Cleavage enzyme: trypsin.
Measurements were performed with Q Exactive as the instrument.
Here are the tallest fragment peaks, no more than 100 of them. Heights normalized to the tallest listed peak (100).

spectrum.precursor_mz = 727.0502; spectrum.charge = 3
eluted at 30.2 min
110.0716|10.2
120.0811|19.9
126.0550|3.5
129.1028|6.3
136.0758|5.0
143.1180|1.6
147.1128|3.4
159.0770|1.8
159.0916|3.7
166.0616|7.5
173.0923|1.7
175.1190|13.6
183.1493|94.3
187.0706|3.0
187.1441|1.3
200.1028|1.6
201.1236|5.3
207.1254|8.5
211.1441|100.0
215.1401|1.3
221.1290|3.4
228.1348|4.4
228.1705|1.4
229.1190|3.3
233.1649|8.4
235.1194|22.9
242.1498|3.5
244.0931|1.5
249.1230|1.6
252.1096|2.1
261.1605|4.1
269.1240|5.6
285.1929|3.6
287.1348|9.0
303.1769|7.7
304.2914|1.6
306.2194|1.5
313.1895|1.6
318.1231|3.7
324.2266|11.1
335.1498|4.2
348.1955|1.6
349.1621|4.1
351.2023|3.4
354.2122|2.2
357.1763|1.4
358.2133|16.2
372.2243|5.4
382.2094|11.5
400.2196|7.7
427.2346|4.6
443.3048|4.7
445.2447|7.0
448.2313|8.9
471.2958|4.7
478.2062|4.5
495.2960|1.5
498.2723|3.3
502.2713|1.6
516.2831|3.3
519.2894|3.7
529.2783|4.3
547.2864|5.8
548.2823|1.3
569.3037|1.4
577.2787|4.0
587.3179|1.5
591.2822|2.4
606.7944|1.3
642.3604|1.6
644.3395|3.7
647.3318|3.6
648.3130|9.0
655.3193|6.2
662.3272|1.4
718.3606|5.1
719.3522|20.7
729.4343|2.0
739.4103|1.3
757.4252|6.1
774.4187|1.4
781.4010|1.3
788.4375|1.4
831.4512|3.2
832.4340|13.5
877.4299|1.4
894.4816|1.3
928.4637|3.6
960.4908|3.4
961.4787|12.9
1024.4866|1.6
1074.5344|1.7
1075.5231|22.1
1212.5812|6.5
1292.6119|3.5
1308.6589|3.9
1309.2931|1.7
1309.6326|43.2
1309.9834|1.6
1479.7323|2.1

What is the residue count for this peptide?
20 residues long.

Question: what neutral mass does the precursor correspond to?
Computed: 2178.129 Da. Method: (m/z − 1.00728) × 3.

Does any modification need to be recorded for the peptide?
Yes, the peptide has deamidation on Q17 and carbamidomethylation on C19.

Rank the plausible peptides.
IPLFSAAGLPHNEIAAQ[Deamidated]IC[Carbamidomethyl]R (0.99)

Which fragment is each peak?
175.12 y1
335.15 y2
448.23 y3
577.28 y4
648.31 y5
719.35 y6
832.43 y7
961.48 y8
1075.52 y9
1212.58 y10
606.79 y10 2+
1309.63 y11
655.32 y11 2+
1479.73 y13
928.46 y17 2+
211.14 b2
324.23 b3
471.30 b4
757.43 b8
318.12 y2-NH3
1292.61 y11-NH3
306.22 b3-H2O
739.41 b8-H2O
183.15 a2
443.30 a4
729.43 a8
159.08 internal SA
200.10 internal AAG
207.13 internal PH-CO
233.16 internal LF-CO
235.12 internal PH
242.15 internal AGL
244.09 internal NE
252.11 internal HN
261.16 internal LF
287.13 internal SAAG
313.19 internal AAGL
349.16 internal PHN
357.18 internal NEI
358.21 internal PLF
445.24 internal PLFS
478.21 internal PHNE
516.28 internal PLFSA
587.32 internal PLFSAA
662.33 internal PHNEIA
110.07 imm H
120.08 imm F

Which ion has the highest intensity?
The peak at m/z 211.1441 is b2: the first 2 residues (IP), charge 1+.

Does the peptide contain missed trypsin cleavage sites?
The peptide contains none.

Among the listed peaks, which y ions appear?
y1, y2, y3, y4, y5, y6, y7, y8, y9, y10, y11, y13 and y17.